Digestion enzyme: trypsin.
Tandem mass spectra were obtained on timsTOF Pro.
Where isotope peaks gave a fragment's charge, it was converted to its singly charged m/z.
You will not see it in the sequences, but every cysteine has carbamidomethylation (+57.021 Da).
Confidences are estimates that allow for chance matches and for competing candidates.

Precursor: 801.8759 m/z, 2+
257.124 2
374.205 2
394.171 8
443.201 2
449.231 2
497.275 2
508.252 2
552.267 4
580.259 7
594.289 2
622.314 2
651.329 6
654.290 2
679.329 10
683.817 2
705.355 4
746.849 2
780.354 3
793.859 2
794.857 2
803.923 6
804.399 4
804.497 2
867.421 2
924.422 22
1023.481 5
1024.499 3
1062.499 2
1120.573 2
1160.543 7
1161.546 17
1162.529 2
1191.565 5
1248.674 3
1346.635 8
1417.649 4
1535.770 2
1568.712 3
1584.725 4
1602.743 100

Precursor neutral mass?
That works out to 1601.737 Da: (m/z − 1.00728) × 2.

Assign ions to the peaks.
mz,ion
394.171,y3
594.289,y5
780.354,y6
924.422,y8
1023.481,y9
1160.543,y10
1346.635,y11
1417.649,y12
257.124,b3
443.201,b4
580.259,b5
679.329,b6
1191.565,b11-H2O
552.267,a5
651.329,a6
1602.743,p

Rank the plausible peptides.
GQAWHVGSWSLCSK
Probability: 99%
Not ruled out: nothing close

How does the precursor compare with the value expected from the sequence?
Taking 801.8777 as the calculated m/z, the error equals -2.3 ppm.